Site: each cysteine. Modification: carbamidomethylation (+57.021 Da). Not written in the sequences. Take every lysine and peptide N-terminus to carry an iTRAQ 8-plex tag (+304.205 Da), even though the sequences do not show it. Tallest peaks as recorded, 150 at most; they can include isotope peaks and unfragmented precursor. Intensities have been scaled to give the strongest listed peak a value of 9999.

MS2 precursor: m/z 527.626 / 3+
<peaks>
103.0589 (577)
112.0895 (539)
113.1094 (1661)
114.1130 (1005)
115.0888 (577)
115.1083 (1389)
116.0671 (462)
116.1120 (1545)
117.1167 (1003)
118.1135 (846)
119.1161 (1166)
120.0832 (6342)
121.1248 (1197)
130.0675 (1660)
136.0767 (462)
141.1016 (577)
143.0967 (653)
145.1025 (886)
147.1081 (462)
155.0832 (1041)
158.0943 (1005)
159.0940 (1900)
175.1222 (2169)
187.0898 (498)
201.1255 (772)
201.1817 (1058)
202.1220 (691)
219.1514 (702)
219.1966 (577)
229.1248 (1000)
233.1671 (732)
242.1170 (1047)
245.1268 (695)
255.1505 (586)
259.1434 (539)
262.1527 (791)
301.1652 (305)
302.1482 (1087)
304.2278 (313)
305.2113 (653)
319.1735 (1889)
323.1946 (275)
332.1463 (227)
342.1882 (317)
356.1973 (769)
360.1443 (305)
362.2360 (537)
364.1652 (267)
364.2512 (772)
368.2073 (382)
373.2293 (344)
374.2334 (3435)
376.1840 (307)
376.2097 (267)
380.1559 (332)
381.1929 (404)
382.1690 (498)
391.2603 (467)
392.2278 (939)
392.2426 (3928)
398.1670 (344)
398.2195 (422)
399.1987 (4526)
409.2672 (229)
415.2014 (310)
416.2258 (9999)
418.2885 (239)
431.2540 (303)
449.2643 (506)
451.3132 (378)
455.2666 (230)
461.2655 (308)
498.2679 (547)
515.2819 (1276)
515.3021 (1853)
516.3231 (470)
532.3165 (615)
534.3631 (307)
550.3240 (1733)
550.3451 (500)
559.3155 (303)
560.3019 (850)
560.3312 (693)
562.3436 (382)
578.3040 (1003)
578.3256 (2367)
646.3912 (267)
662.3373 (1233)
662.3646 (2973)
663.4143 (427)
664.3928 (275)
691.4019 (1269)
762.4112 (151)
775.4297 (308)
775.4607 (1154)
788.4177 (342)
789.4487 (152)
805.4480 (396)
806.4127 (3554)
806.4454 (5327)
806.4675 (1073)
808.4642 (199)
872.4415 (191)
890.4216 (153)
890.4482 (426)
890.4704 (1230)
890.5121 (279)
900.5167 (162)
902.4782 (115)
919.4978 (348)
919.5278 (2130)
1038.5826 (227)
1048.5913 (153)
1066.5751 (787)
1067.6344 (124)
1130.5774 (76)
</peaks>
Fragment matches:
175.1222,y1 +R
262.1527,y2 +S
319.1735,y3 +G
416.2258,y4 +P
515.3021,y5 +V
662.3646,y6 +F
775.4607,y7 +L
890.4704,y8 +D
392.2426,b1 +S
578.3256,b2 +W
691.4019,b3 +L
806.4454,b4 +D
919.5278,b5 +L
1066.5751,b6 +F
158.0943,y1-NH3
245.1268,y2-NH3
301.1652,y3-H2O
302.1482,y3-NH3
398.2195,y4-H2O
399.1987,y4-NH3
498.2679,y5-NH3
788.4177,b4-H2O
1048.5913,b6-H2O
364.2512,a1
550.3240,a2
663.4143,a3
155.0832,internal PG
415.2014,internal WLD
159.0940,immonium W
305.2113,tag ion
113.1094,reporter
114.1130,reporter
115.1083,reporter
116.1120,reporter
117.1167,reporter
118.1135,reporter
119.1161,reporter
Peptide matches:
  SWLDLFVPGSR | 95%
Modified residues: only the fixed ones
Elemental formula: C67[13C]7H113N18[15N]O19
Monoisotopic mass: 1579.8665 Da
Bonds covered: 10 of 10
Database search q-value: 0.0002

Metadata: This sample is of Arachis hypogaea origin. Experimental condition: run type: fraction series; material: shell; extract: high-pH reversed-phase peptide fraction; itraq channels: mixed treatment conditions. The protein sample was treated with trypsin for digestion. The mass spectrometer used for acquisition was TripleTOF 5600.